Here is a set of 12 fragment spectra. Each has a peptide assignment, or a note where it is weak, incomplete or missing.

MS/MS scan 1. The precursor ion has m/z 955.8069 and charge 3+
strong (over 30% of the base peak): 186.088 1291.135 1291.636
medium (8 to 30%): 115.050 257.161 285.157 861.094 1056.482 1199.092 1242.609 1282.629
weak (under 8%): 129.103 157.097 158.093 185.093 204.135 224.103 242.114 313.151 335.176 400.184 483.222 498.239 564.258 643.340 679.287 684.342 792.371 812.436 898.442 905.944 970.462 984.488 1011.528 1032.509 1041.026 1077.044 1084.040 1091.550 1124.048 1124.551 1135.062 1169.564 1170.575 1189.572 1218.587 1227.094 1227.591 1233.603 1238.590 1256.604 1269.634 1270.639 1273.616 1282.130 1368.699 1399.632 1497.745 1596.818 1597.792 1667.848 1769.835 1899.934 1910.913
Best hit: [+42.0106]-AAVPSGASTGINEAVELRDGDKSVYMGK selected as M+1 (0.99)
Intensity explained: 65%
Bond coverage: 18 of 27
Neutral mass: 2864.399 Da (M+1 peak)
Peak labels: 129.103: y1-H2O | 157.097: a2 | 185.093: b2 | 204.135: y2 | 224.103: internal PSG-H2O | 242.114: internal PSG | 285.157: internal GIN | 313.151: internal PSGA | 335.176: y3 | 400.184: internal PSGAS | 498.239: y4 | 684.342: y6 | 812.436: y7 | 861.094: y25+++ | 984.488: y9 | 1032.509: y19-NH3++ | 1041.026: y19++ | 1091.550: y20++ | 1135.062: y21++ | 1170.575: y22++ | 1199.092: y23++ | 1233.603: y24-H2O++ | 1238.590: y11-NH3 | 1242.609: y24++ | 1282.130: y25-H2O++ | 1282.629: y25-NH3++ | 1291.135: y25++ | 1291.636: y25++ isotope | 1368.699: y12 | 1497.745: y13 | 1596.818: y14 | 1667.848: y15

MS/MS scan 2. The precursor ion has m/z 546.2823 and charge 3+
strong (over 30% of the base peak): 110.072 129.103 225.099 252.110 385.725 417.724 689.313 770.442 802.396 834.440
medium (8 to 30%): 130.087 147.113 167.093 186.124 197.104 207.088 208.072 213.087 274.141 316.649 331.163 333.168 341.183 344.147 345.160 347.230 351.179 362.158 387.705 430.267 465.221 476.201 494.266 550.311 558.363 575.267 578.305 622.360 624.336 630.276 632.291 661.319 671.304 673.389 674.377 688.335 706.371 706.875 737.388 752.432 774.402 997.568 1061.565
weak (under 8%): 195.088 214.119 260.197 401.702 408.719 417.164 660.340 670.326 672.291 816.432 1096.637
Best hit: SHHNVGGLPDKM[+15.9949]SLK selected as M+1 (0.99)
Intensity explained: 87%
Bond coverage: 13 of 14
Neutral mass: 1635.825 Da (M+1 peak)
Peak labels: 110.072: immonium H | 129.103: y1-H2O | 130.087: y1-NH3 | 147.113: y1 | 186.124: internal NV-CO | 197.104: a2 | 207.088: b2-H2O | 213.087: internal PD | 214.119: internal NV | 225.099: b2 | 252.110: internal HN | 260.197: y2 | 316.649: b6++ | 341.183: internal PDK | 344.147: b3-H2O | 345.160: b7++ | 347.230: y3 | 351.179: internal HNV | 362.158: b3 | 385.725: y7-CH4SO++ | 401.702: b8++ | 408.719: y7-H2O++ | 417.724: y7++ | 430.267: y4-CH4SO | 476.201: b4 | 494.266: y4 | 558.363: y5-CH4SO | 575.267: b5 | 622.360: y5 | 632.291: b6 | 661.319: a7 | 671.304: b7-H2O | 672.291: b7-NH3 | 673.389: y6-CH4SO | 674.377: y13-CH4SO++ | 688.335: internal PDKM[+15.9949]SL | 689.313: b7 | 706.371: y13++ | 706.875: y13++ isotope | 737.388: y6 | 770.442: y7-CH4SO | 774.402: a8 | 802.396: b8 | 816.432: y7-H2O | 834.440: y7 | 997.568: y10-CH4SO | 1061.565: y10 | 1096.637: y11-CH4SO

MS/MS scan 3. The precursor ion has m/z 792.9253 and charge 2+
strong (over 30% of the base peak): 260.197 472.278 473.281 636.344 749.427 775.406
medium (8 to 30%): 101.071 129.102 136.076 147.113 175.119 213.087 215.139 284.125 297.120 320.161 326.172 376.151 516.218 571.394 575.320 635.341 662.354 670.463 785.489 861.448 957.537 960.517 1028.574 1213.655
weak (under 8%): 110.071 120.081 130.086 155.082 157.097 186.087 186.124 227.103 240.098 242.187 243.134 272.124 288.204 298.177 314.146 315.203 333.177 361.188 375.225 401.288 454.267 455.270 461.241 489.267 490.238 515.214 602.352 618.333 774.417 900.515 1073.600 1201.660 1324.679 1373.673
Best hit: LEQGQAGDN[+0.9840]VGLLLR selected as M+1 (0.99)
Intensity explained: 20%
Bond coverage: 11 of 14
Neutral mass: 1583.836 Da (M+1 peak)
Peak labels: 101.071: immonium Q | 175.119: y1 | 215.139: a2 | 243.134: b2 | 288.204: y2 | 401.288: y3 | 571.394: y5 | 662.354: y13-H2O++ | 670.463: y6 | 785.489: y7 | 900.515: y8 | 957.537: y9 | 1028.574: y10 | 1213.655: y12 | 1324.679: y13-NH3

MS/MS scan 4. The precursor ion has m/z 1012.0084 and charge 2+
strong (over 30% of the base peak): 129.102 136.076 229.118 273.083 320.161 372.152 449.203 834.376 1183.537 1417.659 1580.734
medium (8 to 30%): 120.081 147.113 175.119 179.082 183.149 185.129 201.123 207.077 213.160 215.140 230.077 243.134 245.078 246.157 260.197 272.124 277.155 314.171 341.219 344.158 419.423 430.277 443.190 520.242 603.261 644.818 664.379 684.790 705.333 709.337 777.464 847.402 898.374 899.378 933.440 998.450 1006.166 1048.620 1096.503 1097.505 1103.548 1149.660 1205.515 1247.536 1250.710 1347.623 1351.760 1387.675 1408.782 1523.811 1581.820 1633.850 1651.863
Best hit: [+42.0106]-N[+0.9840]DVAGDGTTTATVLAYAIAR (0.98)
Precursor mass error: +5.8 ppm
Intensity explained: 28%
Bond coverage: 12 of 19
Neutral mass: 2022.002 Da
Peak labels: 136.076: immonium Y | 175.119: y1 | 230.077: internal GDG | 245.078: a2 | 246.157: y2 | 430.277: y4 | 664.379: y6 | 777.464: y7 | 1048.620: y10 | 1149.660: y11 | 1250.710: y12 | 1351.760: y13 | 1408.782: y14 | 1523.811: y15 | 1633.850: y17-H2O | 1651.863: y17

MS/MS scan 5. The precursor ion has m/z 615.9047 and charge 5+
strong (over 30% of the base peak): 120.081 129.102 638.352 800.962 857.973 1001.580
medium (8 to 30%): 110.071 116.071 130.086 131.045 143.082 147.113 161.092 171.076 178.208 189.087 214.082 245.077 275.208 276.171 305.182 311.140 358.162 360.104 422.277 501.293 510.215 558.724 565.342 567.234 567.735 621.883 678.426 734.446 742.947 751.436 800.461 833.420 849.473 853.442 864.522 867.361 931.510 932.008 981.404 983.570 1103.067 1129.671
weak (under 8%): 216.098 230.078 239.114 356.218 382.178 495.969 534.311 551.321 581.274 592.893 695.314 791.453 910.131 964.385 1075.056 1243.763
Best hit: no peptide assigned
Neutral mass: 3074.487 Da

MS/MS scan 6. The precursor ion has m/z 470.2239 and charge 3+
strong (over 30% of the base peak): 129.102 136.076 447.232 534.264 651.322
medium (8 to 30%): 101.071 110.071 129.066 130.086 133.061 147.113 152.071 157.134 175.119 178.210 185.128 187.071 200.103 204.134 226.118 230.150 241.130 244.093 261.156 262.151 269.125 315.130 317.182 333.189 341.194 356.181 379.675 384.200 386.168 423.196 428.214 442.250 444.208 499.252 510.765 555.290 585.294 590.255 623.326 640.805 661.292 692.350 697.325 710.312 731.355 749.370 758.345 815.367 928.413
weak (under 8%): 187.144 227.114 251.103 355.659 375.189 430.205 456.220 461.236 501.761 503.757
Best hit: none found
Neutral mass: 1407.650 Da

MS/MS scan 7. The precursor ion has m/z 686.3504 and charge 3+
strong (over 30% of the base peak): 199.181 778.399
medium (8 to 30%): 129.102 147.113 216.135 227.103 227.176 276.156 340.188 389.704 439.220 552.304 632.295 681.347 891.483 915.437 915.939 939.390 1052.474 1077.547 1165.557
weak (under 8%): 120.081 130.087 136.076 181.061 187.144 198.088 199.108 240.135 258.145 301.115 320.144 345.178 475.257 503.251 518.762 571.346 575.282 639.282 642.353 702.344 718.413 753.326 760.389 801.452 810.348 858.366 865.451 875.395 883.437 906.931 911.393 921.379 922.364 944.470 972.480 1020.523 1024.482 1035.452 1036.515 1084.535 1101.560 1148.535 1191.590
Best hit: LISKEFM[+15.9949]NGEIPELYEK selected as M+1 (0.99)
Intensity explained: 80%
Bond coverage: 13 of 16
Neutral mass: 2056.029 Da (M+1 peak)
Peak labels: 120.081: immonium F | 129.102: y1-H2O | 130.087: y1-NH3 | 136.076: immonium Y | 147.113: y1 | 199.108: internal PE-CO | 199.181: a2 | 216.135: internal SK | 227.103: internal PE | 227.176: b2 | 258.145: y2-H2O | 276.156: y2 | 301.115: internal NGE | 340.188: internal EIP | 345.178: internal SKE | 389.704: y6++ | 439.220: y3 | 503.251: internal PELY | 518.762: b9++ | 552.304: y4 | 571.346: b5 | 632.295: internal PELYE | 681.347: y5 | 718.413: b6 | 760.389: y6-H2O | 778.399: y6 | 801.452: b7-CH4SO | 865.451: b7 | 883.437: y15-CH4SO++ | 891.483: y7 | 906.931: y15-NH3++ | 915.437: y15++ | 915.939: y15++ isotope | 1020.523: y8 | 1036.515: b9 | 1077.547: y9 | 1101.560: b10-CH4SO | 1148.535: b10-NH3 | 1165.557: b10 | 1191.590: y10

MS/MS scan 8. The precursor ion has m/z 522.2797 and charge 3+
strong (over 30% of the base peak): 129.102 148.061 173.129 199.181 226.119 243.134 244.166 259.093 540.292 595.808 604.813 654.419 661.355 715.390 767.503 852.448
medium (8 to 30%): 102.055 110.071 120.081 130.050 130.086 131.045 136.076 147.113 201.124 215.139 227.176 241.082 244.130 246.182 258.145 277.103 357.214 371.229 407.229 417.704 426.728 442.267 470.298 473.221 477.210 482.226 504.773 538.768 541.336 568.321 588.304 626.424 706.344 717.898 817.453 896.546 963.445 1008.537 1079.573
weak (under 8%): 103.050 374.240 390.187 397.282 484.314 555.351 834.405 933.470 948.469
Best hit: [+42.0106]-SLLEAGVHFGHQVK selected as M+1 (0.99)
Intensity explained: 46%
Bond coverage: 11 of 13
Neutral mass: 1563.817 Da (M+1 peak)
Peak labels: 102.055: a1 | 110.071: immonium H | 120.081: immonium F | 129.102: y1-H2O | 130.050: b1 | 130.086: y1-NH3 | 147.113: y1 | 199.181: internal LL-CO | 215.139: a2 | 227.176: internal LL | 243.134: b2 | 246.182: y2 | 357.214: y3-NH3 | 374.240: y3 | 426.728: y7++ | 504.773: y9++ | 540.292: y10++ | 568.321: y5 | 595.808: b11++ | 604.813: y11++ | 661.355: y12++ | 715.390: y6 | 717.898: y13++ | 852.448: y7 | 1008.537: y9 | 1079.573: y10

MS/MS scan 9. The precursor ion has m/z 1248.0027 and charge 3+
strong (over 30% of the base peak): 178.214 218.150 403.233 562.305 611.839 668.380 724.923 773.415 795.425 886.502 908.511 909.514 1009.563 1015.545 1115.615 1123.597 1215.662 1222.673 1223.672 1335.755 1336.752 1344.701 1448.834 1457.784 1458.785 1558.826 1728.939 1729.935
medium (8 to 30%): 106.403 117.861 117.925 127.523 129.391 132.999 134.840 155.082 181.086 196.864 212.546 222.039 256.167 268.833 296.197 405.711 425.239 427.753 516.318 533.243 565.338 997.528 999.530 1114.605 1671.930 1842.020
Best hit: none found
Neutral mass: 3740.986 Da

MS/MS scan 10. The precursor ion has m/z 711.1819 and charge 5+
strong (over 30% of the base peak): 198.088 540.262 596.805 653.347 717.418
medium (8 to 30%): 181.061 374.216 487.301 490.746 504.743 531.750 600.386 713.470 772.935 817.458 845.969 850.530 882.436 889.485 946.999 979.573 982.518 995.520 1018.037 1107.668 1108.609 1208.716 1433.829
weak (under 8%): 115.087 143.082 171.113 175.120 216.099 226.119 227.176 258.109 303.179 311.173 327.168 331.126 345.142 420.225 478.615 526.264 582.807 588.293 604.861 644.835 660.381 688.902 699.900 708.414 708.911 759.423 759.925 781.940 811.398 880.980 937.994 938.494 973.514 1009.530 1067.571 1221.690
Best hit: MITGAAQM[+15.9949]DAAILLVAADSGAEPQTKEHLLLAQR selected as M+2 (0.80); M[+15.9949]ITGAAQMDAAILLVAADSGAEPQTKEHLLLAQR selected as M+2 (0.10)
The site of the modification is ambiguous.
Neutral mass: 3550.873 Da (M+2 peak)
Peak labels (best match): 115.087: internal AA-CO | 143.082: internal AA | 171.113: internal VA | 175.120: y1 | 198.088: internal SGA-H2O | 216.099: internal SGA | 226.119: internal PQ | 227.176: internal IL | 258.109: internal DAA | 303.179: y2 | 327.168: internal PQT | 331.126: internal ADSG | 345.142: internal AADS | 374.216: y3 | 478.615: y12+++ | 487.301: y4 | 600.386: y5 | 604.861: y10++ | 660.381: y11-NH3++ | 708.414: y12-H2O++ | 708.911: y12-NH3++ | 713.470: y6 | 717.418: y12++ | 772.935: y13-H2O++ | 781.940: y13++ | 817.458: y14++ | 845.969: y15++ | 850.530: y7 | 880.980: y16-NH3++ | 889.485: y16++ | 937.994: y17-H2O++ | 938.494: y17-NH3++ | 946.999: y17++ | 973.514: y18-H2O++ | 979.573: y8 | 982.518: y18++ | 1009.530: y19-NH3++ | 1018.037: y19++ | 1067.571: y20++ | 1107.668: y9 | 1208.716: y10 | 1433.829: y12

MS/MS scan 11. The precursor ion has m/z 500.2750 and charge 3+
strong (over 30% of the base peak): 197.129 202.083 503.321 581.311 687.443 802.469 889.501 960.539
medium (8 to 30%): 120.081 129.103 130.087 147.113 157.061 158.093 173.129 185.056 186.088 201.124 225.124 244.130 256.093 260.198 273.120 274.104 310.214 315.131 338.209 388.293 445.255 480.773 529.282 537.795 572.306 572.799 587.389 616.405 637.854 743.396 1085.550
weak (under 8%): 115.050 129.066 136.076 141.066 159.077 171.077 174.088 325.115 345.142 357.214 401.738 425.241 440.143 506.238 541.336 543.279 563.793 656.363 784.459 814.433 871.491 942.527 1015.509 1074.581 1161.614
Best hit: [-18.0106]-ELISNASDAIDKLK (0.99)
Precursor mass error: -0.5 ppm
Intensity explained: 86%
Bond coverage: 12 of 13
Neutral mass: 1497.803 Da
Peak labels: 129.103: y1-H2O | 130.087: y1-NH3 | 141.066: internal AS-H2O | 147.113: y1 | 158.093: internal NA-CO | 159.077: internal AS | 173.129: internal IS-CO | 174.088: internal SN-CO | 186.088: internal NA | 197.129: a2 | 201.124: internal IS | 202.083: internal SN | 225.124: b2 | 244.130: internal DK | 256.093: internal ASD-H2O | 260.198: y2 | 273.120: internal SNA | 274.104: internal ASD | 310.214: a3 | 338.209: b3 | 345.142: internal ASDA | 357.214: internal IDK | 388.293: y3 | 401.738: y7++ | 425.241: b4 | 445.255: y8++ | 480.773: y9++ | 503.321: y4 | 529.282: y10-NH3++ | 537.795: y10++ | 572.306: y11-H2O++ | 572.799: y11-NH3++ | 581.311: y11++ | 616.405: y5 | 637.854: y12++ | 687.443: y6 | 784.459: y7-H2O | 802.469: y7 | 871.491: y8-H2O | 889.501: y8 | 942.527: y9-H2O | 960.539: y9 | 1074.581: y10 | 1161.614: y11

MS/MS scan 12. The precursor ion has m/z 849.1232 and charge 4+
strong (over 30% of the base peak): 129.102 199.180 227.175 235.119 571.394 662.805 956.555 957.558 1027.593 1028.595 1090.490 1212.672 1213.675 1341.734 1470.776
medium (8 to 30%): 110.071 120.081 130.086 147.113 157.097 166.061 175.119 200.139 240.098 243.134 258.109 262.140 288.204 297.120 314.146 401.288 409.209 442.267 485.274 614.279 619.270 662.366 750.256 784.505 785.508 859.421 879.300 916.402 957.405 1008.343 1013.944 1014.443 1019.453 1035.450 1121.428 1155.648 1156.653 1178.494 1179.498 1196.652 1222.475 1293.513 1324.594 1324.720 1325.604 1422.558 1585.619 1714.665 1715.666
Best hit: no peptide assigned
Neutral mass: 3392.464 Da

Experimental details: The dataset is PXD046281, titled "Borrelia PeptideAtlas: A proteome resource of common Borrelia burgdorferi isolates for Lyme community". The sample derives from Borreliella burgdorferi. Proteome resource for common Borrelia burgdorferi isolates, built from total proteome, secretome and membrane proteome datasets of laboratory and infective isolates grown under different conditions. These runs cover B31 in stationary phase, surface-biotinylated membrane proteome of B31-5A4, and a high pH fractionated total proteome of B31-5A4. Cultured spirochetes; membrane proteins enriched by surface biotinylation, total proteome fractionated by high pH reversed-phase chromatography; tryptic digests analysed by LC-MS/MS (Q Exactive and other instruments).